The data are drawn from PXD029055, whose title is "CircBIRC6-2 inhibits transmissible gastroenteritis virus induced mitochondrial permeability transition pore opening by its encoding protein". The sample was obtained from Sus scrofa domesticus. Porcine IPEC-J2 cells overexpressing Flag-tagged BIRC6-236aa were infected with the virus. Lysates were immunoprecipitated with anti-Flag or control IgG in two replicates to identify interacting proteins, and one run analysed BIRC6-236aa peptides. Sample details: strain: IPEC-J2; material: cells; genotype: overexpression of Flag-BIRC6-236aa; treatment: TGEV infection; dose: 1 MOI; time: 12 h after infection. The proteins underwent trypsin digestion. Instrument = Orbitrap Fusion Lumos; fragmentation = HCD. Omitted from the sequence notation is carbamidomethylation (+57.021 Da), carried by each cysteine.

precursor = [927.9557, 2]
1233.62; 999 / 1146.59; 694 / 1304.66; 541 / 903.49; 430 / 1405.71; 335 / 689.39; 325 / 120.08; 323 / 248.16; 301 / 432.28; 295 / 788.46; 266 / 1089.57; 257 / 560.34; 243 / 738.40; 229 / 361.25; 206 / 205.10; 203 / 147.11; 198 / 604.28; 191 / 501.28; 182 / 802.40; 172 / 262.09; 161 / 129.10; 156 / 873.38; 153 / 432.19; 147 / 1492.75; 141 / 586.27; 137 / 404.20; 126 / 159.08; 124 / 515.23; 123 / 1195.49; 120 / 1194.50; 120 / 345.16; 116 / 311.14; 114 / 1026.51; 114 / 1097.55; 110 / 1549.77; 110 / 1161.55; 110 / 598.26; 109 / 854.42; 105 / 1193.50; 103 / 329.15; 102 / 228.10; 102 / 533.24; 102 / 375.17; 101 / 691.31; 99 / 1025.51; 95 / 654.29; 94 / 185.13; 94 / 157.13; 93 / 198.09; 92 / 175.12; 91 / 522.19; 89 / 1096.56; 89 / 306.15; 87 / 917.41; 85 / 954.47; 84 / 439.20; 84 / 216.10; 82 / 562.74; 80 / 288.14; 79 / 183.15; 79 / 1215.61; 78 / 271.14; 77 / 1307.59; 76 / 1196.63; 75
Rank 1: FGTGSTASGWDVEQALTK
Estimated confidence: secure, 99%
Other possibilities: -
Elemental formula: C81H123N21O29; Calculated monoisotopic mass: 1853.8796 Da; Precursor error: +9.3 ppm; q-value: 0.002; Neutral mass: 1853.897 Da; Specificity: one end was not made by the enzyme; Residues the ladder does not order: none
Peak labels:
1233.62  y11
1146.59  y10
1304.66  y12
903.49  y8
1405.71  y13
689.39  y6
120.08  imm. F
248.16  y2
432.28  y4
788.46  y7
1089.57  y9
560.34  y5
361.25  y3
205.10  b2
147.11  y1
604.28  b7-H2O
129.10  y1-H2O
432.19  b5-H2O
1492.75  y14
159.08  internal GT
345.16  b4-H2O
311.14  internal EQA-H2O
1549.77  y15
854.42  y17++
329.15  internal EQA
533.24  b6-H2O
691.31  b8-H2O
185.13  internal AL
157.13  internal AL-CO
198.09  internal GTG-H2O
306.15  b3
216.10  internal GTG
288.14  b3-H2O
1215.61  y11-H2O